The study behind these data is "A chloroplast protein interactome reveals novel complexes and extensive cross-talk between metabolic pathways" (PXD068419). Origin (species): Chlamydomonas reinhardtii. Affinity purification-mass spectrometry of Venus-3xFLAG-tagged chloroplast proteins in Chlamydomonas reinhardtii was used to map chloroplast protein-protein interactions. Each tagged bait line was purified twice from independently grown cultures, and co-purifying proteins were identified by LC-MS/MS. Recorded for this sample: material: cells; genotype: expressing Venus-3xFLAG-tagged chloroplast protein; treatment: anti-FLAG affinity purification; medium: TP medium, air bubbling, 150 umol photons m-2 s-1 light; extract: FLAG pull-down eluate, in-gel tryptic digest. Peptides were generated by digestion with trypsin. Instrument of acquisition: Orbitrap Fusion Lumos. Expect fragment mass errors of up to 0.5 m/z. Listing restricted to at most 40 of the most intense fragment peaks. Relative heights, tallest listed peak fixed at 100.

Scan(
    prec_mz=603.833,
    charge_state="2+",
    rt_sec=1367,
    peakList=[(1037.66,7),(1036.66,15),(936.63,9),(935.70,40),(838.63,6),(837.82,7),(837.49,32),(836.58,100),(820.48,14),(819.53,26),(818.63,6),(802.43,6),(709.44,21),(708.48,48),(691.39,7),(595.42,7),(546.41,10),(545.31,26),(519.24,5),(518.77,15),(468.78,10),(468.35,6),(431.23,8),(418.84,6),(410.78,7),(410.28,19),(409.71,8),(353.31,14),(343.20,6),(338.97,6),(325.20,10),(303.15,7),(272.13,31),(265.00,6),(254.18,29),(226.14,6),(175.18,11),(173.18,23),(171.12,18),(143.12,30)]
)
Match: GLTVQYNKQR [secure]
Modified residues: none | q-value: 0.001 | Neutral mass: 1205.651 Da | Residues whose order the peaks leave open: G1-L2
Fragment ions: 143.12 is a2, 171.12 is b2, 175.18 is y1, 254.18 is b3-H2O, 272.13 is b3, 303.15 is y2, 343.20 is a4, 353.31 is b4-H2O, 418.84 is y6++, 431.23 is y3, 468.35 is y7++, 518.77 is y8++, 545.31 is y4, 546.41 is y4 isotope, 691.39 is y5-NH3, 708.48 is y5, 709.44 is y5 isotope, 819.53 is y6-NH3, 820.48 is y6-NH3 isotope, 836.58 is y6, 837.49 is y6 isotope, 935.70 is y7, 936.63 is y7 isotope, 1036.66 is y8, 1037.66 is y8 isotope